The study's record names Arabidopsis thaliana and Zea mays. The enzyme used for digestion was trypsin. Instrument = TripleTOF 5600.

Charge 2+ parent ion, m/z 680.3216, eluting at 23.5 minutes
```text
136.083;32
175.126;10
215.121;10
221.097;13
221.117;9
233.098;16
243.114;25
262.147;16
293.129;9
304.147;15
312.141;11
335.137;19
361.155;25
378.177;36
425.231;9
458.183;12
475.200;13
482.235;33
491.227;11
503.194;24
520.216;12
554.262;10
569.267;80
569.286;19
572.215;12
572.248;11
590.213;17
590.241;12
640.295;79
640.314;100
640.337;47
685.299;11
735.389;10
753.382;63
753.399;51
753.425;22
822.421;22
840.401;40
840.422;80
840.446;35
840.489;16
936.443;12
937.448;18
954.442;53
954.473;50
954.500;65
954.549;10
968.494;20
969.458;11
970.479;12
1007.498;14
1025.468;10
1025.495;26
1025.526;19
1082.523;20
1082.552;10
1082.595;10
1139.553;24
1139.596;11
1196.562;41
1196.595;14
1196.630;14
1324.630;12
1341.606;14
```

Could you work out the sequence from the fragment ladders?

Precursor m/z 680.3216 at 2+ works out to 1358.629 Da neutral mass.

y ladder, starting at 19.018 for water plus a proton, read from the C-terminus:
y1 175.126: +156.108 = R
y2 262.147: +87.021 = S
y4 482.235: +220.088 = tentatively G + Y, order unknown
y5 569.267: +87.032 = S
y6 640.314: +71.047 = A
y7 753.382: +113.068 = L/I
y8 840.422: +87.040 = S
y9 954.473: +114.051 = N
y10 1025.495: +71.022 = A
y11 1082.523: +57.028 = G
y12 1139.553: +57.030 = G
y13 1196.562: +57.009 = G
Final y -> MH+: 163.07 = Y

b ladder from the N-terminus, baseline proton = 1.007:
b2 221.097: +220.090 = tentatively G + Y, order unknown
b ion 335.137: +114.040 = a mass that would fit N, or G + G
b ion 520.216: +185.079 = tentatively A + N, or G + Q, order unknown

Sequence with mass gaps: YGGGANSLAS[220.088]SR. Leu and Ile weigh the same, so both are written L.

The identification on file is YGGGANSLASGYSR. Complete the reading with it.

Gap 220.088 -> GY (220.085)
Calculated mass 1358.621 Da; observed 1358.629 Da.

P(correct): 99%
Interpreted peaks: y1 (175.126), b2 (221.097), internal-GAN (243.114), y2 (262.147), b4 (335.137), y3 (425.231), y4 (482.235), b6-NH3 (503.194), b6 (520.216), y5 (569.267), b7-NH3 (590.213), y6 (640.314), y7-H2O (735.389), y7 (753.382), y8-H2O (822.421), y8 (840.422), y9-H2O (936.443), y9-NH3 (937.448), y9 (954.473), y10-H2O (1007.498), y10 (1025.495), y11 (1082.523), y12 (1139.553), y13 (1196.562)